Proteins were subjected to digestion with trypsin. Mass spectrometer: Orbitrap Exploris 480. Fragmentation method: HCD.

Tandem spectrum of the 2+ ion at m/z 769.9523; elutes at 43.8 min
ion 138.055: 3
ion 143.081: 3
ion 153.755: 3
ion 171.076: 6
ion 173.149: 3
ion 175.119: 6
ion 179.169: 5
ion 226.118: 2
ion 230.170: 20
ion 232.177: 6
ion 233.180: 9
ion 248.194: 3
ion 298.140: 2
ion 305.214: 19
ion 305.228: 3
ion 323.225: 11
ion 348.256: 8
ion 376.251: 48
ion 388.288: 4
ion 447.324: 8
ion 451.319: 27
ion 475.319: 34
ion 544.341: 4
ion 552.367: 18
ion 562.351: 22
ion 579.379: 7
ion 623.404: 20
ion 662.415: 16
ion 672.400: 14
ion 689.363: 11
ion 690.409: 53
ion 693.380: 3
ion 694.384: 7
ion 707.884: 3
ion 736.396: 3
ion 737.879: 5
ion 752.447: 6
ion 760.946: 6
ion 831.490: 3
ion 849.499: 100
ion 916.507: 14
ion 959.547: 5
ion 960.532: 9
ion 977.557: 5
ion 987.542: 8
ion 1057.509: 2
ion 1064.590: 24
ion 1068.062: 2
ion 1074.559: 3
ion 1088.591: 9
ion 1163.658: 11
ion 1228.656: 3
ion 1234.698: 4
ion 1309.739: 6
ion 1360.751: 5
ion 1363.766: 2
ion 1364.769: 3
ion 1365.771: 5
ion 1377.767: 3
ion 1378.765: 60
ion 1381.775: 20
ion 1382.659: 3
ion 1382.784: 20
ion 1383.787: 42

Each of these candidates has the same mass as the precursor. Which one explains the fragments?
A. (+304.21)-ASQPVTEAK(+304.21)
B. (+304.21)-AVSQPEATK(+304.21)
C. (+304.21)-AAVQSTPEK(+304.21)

Answer: B ((+304.21)-AVSQPEATK(+304.21)). Match counts for b and y ions: 5 for A, 15 for B and 5 for C.

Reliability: near certain
Identified fragments:
226.118 QP internal
298.140 PEA internal
305.214 intact tag
348.256 a(1)
376.251 b(1)
447.324 a(2)
451.319 y(1)
475.319 b(2)
544.341 b(3)-H2O
552.367 y(2)
562.351 b(3)
623.404 y(3)
662.415 a(4)
672.400 b(4)-H2O
690.409 b(4)
752.447 y(4)
760.946 p-H2O²⁺
831.490 y(5)-H2O
849.499 y(5)
916.507 b(6)
959.547 y(6)-H2O
960.532 y(6)-NH3
977.557 y(6)
987.542 b(7)
1064.590 y(7)
1088.591 b(8)
1163.658 y(8)